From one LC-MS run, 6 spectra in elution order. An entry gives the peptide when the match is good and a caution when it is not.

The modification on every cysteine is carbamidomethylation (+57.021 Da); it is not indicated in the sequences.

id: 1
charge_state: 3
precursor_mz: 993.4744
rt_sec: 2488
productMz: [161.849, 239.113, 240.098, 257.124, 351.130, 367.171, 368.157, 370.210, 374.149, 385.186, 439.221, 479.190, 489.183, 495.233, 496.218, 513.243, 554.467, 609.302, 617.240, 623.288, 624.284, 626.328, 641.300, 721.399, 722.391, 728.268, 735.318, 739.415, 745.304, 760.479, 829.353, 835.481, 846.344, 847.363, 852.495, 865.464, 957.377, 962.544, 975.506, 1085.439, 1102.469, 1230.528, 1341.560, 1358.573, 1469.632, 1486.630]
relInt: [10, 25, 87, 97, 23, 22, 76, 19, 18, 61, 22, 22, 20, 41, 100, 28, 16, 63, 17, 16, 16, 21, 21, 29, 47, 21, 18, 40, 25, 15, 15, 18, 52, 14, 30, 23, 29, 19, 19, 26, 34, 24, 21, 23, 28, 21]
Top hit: QQQQLLIQQQQQQQQQQTQQN[Deamidated]HMS [high]
Peaks accounted for:
239.113 → b2-H2O
240.098 → b2-NH3
257.124 → b2
367.171 → b3-H2O
368.157 → b3-NH3
370.210 → internal QQL
374.149 → y3
385.186 → b3
479.190 → y8-NH3^2+
489.183 → y4
495.233 → b4-H2O
496.218 → b4-NH3
513.243 → b4
609.302 → b5-NH3
617.240 → y5
626.328 → b5
721.399 → b6-H2O
722.391 → b6-NH3
728.268 → y6-NH3
735.318 → y12-NH3^2+
739.415 → b6
745.304 → y6
835.481 → b7-NH3
846.344 → y7
852.495 → b7
957.377 → y8-NH3
962.544 → b8-H2O
1085.439 → y9-NH3
1102.469 → y9
1230.528 → y10
1341.560 → y11-NH3
1358.573 → y11
1469.632 → y12-NH3
1486.630 → y12

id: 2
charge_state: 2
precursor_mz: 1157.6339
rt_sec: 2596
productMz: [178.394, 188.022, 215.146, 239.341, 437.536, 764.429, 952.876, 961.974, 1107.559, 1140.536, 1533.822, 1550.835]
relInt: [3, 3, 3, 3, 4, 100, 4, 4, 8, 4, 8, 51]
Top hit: TILEGHLGVTKELLAFQTSEK [very low]
Peaks accounted for:
764.429 → b7
1533.822 → y14-NH3
1550.835 → y14

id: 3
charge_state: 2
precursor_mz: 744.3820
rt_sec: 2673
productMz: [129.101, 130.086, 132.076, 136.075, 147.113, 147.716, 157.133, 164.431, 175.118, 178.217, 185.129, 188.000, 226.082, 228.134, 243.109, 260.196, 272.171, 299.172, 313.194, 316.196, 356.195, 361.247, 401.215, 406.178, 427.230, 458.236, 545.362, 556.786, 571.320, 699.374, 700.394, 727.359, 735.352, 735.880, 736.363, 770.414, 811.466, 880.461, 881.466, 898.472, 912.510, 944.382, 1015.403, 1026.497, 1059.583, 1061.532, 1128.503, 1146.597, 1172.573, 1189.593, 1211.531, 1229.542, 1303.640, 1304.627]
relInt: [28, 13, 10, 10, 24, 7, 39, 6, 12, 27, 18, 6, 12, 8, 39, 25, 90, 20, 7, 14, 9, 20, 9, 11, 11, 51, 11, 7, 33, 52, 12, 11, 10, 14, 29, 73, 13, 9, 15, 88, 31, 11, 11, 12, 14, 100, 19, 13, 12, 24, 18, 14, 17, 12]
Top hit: ALNQYQAQLGEPR [high]
Peaks accounted for:
136.075 → imm. Y
157.133 → a2
175.118 → y1
185.129 → b2
228.134 → internal LN
243.109 → internal NQ
272.171 → y2
299.172 → b3
356.195 → internal LNQ
401.215 → y3
427.230 → b4
458.236 → y4
571.320 → y5
699.374 → y6
770.414 → y7
880.461 → y8-H2O
898.472 → y8
1061.532 → y9
1172.573 → y10-NH3
1189.593 → y10
1303.640 → y11

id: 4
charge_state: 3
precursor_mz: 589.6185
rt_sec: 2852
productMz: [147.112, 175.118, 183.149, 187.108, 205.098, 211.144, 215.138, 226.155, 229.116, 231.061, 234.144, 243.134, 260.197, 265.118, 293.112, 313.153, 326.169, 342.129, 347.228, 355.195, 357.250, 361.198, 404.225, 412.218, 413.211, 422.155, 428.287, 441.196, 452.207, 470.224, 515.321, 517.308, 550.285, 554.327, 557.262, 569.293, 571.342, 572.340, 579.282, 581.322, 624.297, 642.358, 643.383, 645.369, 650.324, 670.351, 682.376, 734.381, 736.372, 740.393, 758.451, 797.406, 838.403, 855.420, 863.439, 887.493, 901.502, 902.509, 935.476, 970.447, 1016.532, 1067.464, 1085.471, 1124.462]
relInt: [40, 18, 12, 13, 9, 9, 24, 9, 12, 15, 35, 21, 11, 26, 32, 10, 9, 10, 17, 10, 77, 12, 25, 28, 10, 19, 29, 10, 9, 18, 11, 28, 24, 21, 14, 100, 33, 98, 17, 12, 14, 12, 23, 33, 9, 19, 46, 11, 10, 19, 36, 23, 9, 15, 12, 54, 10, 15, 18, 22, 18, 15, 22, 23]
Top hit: KPEDVLDDDD[Dehydrated]AGSAPLK [medium]; KPEDVLDDD[Dehydrated]DAGSAPLK [very low]
Peaks accounted for for the leading candidate:
147.112 → y1
183.149 → internal PL-CO
211.144 → internal PL
226.155 → b2
229.116 → internal LD
231.061 → internal DD
260.197 → y2
313.153 → internal GSAP
342.129 → internal PED
355.195 → b3
357.250 → y3
428.287 → y4
441.196 → internal PEDV
470.224 → b4
515.321 → y5
554.327 → y6-H2O
569.293 → b5
572.340 → y6
643.383 → y7
682.376 → b6
740.393 → y8
797.406 → b7
838.403 → y9-NH3
855.420 → y9
970.447 → y10
1067.464 → y11-H2O
1085.471 → y11
1124.462 → b10

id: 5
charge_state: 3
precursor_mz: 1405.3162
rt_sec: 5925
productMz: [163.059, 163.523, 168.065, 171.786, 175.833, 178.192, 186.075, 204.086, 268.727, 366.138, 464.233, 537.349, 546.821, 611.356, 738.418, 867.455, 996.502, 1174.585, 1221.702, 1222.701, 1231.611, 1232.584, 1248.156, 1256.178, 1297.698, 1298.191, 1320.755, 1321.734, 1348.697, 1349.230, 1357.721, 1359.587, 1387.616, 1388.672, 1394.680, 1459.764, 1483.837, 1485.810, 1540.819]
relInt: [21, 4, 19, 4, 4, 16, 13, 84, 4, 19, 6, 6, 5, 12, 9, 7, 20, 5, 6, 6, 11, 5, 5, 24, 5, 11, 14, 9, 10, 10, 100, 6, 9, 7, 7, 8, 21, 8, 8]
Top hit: GRVCNSVDPFVAHPQDPHHPSEKPVIHCHKCGEPCK with an M+1 precursor [very low]; GTRVPEQEEASTPM[Oxidation]DPSRPLPGSQLSLSSPGSTEDEDTGR [very low]; GRVCN[Deamidated]SVDPFVAHPQDPHHPSEKPVIHCHKCGEPCK [very low]
Peaks accounted for for the leading candidate:
1231.611 → b11
1232.584 → b22^2+
1387.616 → y23^2+
1394.680 → b25^2+

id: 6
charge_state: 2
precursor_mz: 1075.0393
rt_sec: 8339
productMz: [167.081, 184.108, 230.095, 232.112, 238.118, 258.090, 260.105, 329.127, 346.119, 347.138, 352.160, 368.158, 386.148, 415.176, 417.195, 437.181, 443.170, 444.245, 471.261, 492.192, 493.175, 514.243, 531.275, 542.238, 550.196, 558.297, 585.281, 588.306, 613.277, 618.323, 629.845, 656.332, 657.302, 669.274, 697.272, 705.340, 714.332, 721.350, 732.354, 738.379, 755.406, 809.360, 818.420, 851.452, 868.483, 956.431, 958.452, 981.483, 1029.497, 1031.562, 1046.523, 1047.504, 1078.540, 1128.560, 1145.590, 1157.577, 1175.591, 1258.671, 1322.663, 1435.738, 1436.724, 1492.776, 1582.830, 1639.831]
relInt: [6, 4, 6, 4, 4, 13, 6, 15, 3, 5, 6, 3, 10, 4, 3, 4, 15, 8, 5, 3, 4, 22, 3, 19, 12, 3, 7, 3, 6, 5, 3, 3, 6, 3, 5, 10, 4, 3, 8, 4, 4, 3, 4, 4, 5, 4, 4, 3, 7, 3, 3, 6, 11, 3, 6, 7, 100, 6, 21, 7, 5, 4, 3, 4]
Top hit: IVGNSGLNIYNLYAPCAGGVP [fairly high]
Peaks accounted for:
471.261 → b5
657.302 → y7
738.379 → b8-NH3
755.406 → b8
851.452 → b9-NH3
868.483 → b9
1031.562 → b10
1128.560 → b11-NH3
1145.590 → b11
1258.671 → b12
1492.776 → b14

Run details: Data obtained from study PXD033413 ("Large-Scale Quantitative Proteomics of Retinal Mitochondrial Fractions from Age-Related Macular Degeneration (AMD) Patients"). Species of origin: Homo sapiens. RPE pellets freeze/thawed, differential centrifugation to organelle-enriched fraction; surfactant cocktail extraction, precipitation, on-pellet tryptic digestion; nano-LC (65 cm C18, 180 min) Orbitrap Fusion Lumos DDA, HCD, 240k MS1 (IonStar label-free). The proteins underwent trypsin digestion. Tandem mass spectra were obtained on Orbitrap Fusion Lumos.